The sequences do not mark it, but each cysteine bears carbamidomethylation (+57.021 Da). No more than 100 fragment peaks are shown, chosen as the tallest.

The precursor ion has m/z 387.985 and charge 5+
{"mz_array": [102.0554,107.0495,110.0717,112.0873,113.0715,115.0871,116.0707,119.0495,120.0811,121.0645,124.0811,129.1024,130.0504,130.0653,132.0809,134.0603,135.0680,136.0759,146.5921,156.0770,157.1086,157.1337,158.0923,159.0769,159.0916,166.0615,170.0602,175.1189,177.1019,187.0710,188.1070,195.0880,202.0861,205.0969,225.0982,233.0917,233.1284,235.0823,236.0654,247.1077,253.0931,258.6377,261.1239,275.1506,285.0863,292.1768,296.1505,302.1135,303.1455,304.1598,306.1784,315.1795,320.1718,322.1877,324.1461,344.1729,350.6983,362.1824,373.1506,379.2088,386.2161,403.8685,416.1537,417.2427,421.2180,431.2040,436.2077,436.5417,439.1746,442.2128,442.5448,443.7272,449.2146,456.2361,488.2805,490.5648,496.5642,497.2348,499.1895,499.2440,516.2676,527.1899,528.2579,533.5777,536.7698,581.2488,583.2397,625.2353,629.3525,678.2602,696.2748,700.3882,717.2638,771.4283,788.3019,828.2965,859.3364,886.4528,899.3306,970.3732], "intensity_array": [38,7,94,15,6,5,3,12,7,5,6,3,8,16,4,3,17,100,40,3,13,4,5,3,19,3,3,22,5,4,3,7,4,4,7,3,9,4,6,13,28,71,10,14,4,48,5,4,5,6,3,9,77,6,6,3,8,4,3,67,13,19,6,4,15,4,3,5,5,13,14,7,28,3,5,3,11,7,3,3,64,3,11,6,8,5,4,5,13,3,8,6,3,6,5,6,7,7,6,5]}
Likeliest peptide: RYEYDHWDAAIHGFR, probability 99%
Elemental formula: C89H118N26O24 | Calculated mass: 1934.8812 Da | Explained intensity: 74% | Cleavages seen: 13 of 14 | Protein: Alpha-ketoglutarate-dependent dioxygenase alkB homolog 7, mitochondrial (ALKBH7, Q9BT30) | Position in protein: 60-74 | Species: Homo sapiens | Stretches of unproven order: R1-Y2
Interpreted peaks:
175.1189 → y1
322.1877 → y2
379.2088 → y3
516.2676 → y4
258.6377 → y4++
629.3525 → y5
315.1795 → y5++
700.3882 → y6
350.6983 → y6++
771.4283 → y7
386.2161 → y7++
886.4528 → y8
443.7272 → y8++
536.7698 → y9++
403.8685 → y10+++
442.2128 → y11+++
496.5642 → y12+++
320.1718 → b2
449.2146 → b3
583.2397 → b8++
157.1086 → y1-H2O
158.0923 → y1-NH3
362.1824 → y3-NH3
499.2440 → y4-NH3
528.2579 → y9-NH3++
303.1455 → b2-NH3
431.2040 → b3-H2O
292.1768 → a2
421.2180 → a3
159.0769 → internal DA-CO
177.1019 → internal GF-CO
187.0710 → internal DA
195.0880 → internal HG
205.0969 → internal GF
225.0982 → internal DH-CO
253.0931 → internal DH
296.1505 → internal HW-CO
302.1135 → internal WD
324.1461 → internal HW
373.1506 → internal WDA
416.1537 → internal YDH
439.1746 → internal DHW
102.0554 → imm. E
110.0717 → imm. H
112.0873 → imm. R-NH3
120.0811 → imm. F
136.0759 → imm. Y
159.0916 → imm. W
442.5448 → y11+++ iso1

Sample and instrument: Source species: Homo sapiens. Sample details: method: Q Exactive, LC-MS/MS. The enzyme used for digestion was trypsin. Frag. method: HCD.